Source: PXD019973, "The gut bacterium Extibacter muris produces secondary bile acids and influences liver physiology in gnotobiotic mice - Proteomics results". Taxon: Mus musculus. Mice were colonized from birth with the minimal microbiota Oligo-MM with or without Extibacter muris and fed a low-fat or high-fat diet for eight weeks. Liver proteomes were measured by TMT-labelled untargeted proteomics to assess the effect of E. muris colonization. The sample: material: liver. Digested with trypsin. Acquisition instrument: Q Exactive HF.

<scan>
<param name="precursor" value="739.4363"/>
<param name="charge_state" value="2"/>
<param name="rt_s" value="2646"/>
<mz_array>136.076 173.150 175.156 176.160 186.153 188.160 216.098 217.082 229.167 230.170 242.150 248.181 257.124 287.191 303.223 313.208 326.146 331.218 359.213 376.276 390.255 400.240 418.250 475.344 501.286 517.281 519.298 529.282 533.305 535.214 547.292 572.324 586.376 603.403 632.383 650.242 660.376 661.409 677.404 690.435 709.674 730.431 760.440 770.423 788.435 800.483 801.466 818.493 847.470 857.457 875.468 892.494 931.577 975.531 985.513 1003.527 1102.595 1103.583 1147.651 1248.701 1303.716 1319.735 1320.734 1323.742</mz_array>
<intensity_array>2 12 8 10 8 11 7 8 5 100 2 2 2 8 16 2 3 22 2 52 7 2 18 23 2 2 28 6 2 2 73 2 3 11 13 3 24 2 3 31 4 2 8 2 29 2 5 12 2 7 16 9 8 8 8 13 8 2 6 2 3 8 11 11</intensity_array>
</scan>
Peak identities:
376.28  y(1)+
475.34  y(2)+
603.40  y(3)+
690.44  y(4)+
818.49  y(5)+
931.58  y(6)+
1147.65  y(8)+
331.22  b(1)+
418.25  b(2)+
547.29  b(3)+
660.38  b(4)+
788.44  b(5)+
875.47  b(6)+
1003.53  b(7)+
1102.60  b(8)+
586.38  y(3)-NH3+
800.48  y(5)-H2O+
801.47  y(5)-NH3+
400.24  b(2)-H2O+
529.28  b(3)-H2O+
770.42  b(5)-H2O+
857.46  b(6)-H2O+
985.51  b(7)-H2O+
303.22  a(1)+
390.26  a(2)+
519.30  a(3)+
632.38  a(4)+
760.44  a(5)+
847.47  a(6)+
975.53  a(7)+
730.43  p-H2O++
216.10  int(QS)
217.08  int(SE)
242.15  int(IQ)
230.17  whole tag
Plausible peptides:
  (tmt)-TSEIQSQVK(tmt) (99%)
Monoisotopic mass: 1476.8554 Da; Explained intensity: 81%; Bond coverage: 8 of 8; Source protein: Apolipoprotein A-II (Apoa2, Q6LD55); Position in protein: 54-62; Organism: Mus musculus; Neutral mass: 1476.858 Da